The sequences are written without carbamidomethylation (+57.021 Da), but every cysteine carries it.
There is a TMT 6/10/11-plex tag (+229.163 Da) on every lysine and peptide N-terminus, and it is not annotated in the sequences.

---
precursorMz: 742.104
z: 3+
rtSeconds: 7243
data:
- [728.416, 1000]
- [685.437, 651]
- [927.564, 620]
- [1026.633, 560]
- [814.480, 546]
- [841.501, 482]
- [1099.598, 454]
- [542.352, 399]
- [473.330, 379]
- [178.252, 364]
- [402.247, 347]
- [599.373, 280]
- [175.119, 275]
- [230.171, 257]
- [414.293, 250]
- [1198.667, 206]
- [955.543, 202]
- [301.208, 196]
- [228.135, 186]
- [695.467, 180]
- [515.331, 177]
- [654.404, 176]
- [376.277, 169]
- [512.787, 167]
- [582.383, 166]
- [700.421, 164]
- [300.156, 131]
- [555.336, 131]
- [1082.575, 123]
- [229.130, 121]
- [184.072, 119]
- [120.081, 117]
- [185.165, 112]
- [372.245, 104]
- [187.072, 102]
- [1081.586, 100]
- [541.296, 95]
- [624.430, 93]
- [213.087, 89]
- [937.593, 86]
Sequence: AIQGELNSGVVIEGLLGVAR
Reliability: 99%
Mods: only the fixed ones
Intensity explained: 75%
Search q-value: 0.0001
Species: Desulfitobacterium hafniense
Neutral mass: 2223.290 Da
What each peak is: 175.119 is y1 | 187.072 is int. GE | 228.135 is int. LN | 229.130 is y2-NH3 | 230.171 is tag ion | 300.156 is int. GEL | 301.208 is b1 | 402.247 is y4 | 414.293 is b2 | 515.331 is y5 | 542.352 is b3 | 599.373 is b4 | 685.437 is y7 | 700.421 is a5 | 728.416 is b5 | 814.480 is y8 | 841.501 is b6 | 927.564 is y9 | 955.543 is b7 | 1026.633 is y10 | 1081.586 is b9-H2O | 1082.575 is b9-NH3 | 1099.598 is b9 | 1198.667 is b10

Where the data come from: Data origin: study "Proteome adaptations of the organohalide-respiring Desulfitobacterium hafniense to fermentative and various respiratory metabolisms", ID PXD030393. The sample was sourced from Desulfitobacterium hafniense DCB-2. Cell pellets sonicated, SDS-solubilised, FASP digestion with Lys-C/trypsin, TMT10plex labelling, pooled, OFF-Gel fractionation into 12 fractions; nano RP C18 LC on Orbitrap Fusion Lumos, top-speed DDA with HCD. Conditions of this sample: strain: DCB-2; material: cells; extract: OFF-Gel peptide fraction; fraction: 01. Protein cleavage by trypsin. Instrument and fragmentation method: Orbitrap Fusion Lumos, HCD.